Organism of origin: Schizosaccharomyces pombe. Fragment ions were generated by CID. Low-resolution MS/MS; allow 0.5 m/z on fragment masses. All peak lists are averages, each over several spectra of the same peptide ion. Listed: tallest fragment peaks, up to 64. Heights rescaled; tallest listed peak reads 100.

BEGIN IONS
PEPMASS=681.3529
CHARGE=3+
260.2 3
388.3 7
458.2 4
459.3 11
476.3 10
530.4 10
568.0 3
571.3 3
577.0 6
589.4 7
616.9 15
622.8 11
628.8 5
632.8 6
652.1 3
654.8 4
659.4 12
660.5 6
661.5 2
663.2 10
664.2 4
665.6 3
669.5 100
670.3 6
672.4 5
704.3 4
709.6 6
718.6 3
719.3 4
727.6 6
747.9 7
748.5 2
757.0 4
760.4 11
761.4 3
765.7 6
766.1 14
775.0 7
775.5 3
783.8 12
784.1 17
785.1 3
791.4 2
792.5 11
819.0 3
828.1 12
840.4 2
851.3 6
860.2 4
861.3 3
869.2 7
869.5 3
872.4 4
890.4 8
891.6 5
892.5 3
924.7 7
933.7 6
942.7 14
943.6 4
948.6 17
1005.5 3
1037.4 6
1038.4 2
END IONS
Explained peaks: 260.2 -> y2 +LK | 388.3 -> y3 +Q | 459.3 -> y4 +A | 530.4 -> y5 +A | 659.4 -> y6 +E | 760.4 -> y7 +T | 1005.5 -> y10 +GST | 577.0 -> y11++ +F | 669.5 -> y13++ +SV | 784.1 -> y15++ +LD | 942.7 -> y18++ +FGL | 476.3 -> b5 | 589.4 -> b6 +L | 704.3 -> b7 +D | 791.4 -> b8 +S | 890.4 -> b9 +V | 792.5 -> b16++ | 828.1 -> b17++ +A | 948.6 -> y9 or b19++ | 660.5 -> y6 isotope | 761.4 -> y7 isotope | 891.6 -> b9 isotope
Sequence: SAFGLLDSVFGSTTEAAQLK (very strong, 99%)
Modified residues: none
Formula: C91H144N22O31
Intensity explained: 56%
Backbone bonds with an ion: 13 of 19
From protein: Large ribosomal subunit protein uL4A (rpl402, P35679)
Location: 255-274